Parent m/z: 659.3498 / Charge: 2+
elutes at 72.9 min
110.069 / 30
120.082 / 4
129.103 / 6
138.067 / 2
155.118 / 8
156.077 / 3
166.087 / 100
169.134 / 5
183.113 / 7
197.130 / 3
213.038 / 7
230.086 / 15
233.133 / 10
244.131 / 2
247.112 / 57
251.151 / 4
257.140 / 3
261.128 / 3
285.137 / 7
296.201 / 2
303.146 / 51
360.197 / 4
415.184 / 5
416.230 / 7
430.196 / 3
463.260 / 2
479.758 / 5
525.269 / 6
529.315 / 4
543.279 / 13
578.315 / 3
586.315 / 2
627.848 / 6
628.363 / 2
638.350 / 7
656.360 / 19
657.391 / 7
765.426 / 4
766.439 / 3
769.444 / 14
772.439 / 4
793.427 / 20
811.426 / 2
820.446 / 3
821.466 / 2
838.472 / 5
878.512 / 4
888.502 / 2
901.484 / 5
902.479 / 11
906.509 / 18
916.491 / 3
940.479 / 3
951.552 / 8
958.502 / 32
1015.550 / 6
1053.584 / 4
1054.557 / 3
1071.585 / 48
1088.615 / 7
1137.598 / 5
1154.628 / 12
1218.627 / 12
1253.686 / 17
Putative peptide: VM[Oxidation]IGEDKLIHF
Est. probability: 0.99
Modifications: oxidation on M2
Elemental formula: C60H96N14O17S
Matched intensity: 67%
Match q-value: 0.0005
Taxon: Homo sapiens
Observed mass: 1316.685 Da
Order not fixed by the main ion series: D6-K7
Fragment annotation:
110.069 / 30 Imm-H
120.082 / 4 Imm-F
129.103 / 6 none
138.067 / 2 none
155.118 / 8 none
156.077 / 3 none
166.087 / 100 y1
169.134 / 5 none
183.113 / 7 b2-CH4SO
197.130 / 3 none
213.038 / 7 none
230.086 / 15 none
233.133 / 10 internal M[Oxidation]I-CO
244.131 / 2 internal DK
247.112 / 57 b2
251.151 / 4 internal IH
257.140 / 3 none
261.128 / 3 internal M[Oxidation]I
285.137 / 7 y2-H2O
296.201 / 2 none
303.146 / 51 y2
360.197 / 4 b3
415.184 / 5 internal IGED
416.230 / 7 y3
430.196 / 3 internal GEDK
463.260 / 2 none
479.758 / 5 y8++
525.269 / 6 none
529.315 / 4 y4
543.279 / 13 none
578.315 / 3 none
586.315 / 2 none
627.848 / 6 none
628.363 / 2 none
638.350 / 7 none
656.360 / 19 none
657.391 / 7 none
765.426 / 4 none
766.439 / 3 none
769.444 / 14 none
772.439 / 4 y6
793.427 / 20 none
811.426 / 2 none
820.446 / 3 none
821.466 / 2 none
838.472 / 5 b8-CH4SO
878.512 / 4 none
888.502 / 2 none
901.484 / 5 y7
902.479 / 11 b8
906.509 / 18 none
916.491 / 3 none
940.479 / 3 none
951.552 / 8 b9-CH4SO
958.502 / 32 y8
1015.550 / 6 b9
1053.584 / 4 y9-H2O
1054.557 / 3 y9-NH3
1071.585 / 48 y9
1088.615 / 7 b10-CH4SO
1137.598 / 5 none
1154.628 / 12 y10-CH4SO
1218.627 / 12 y10
1253.686 / 17 none

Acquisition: Sampled organism(s): Homo sapiens. The sample: extract: MHC class I immunoprecipitated peptides. Digestion protocol: none (no protease). Instrument = orbitrap.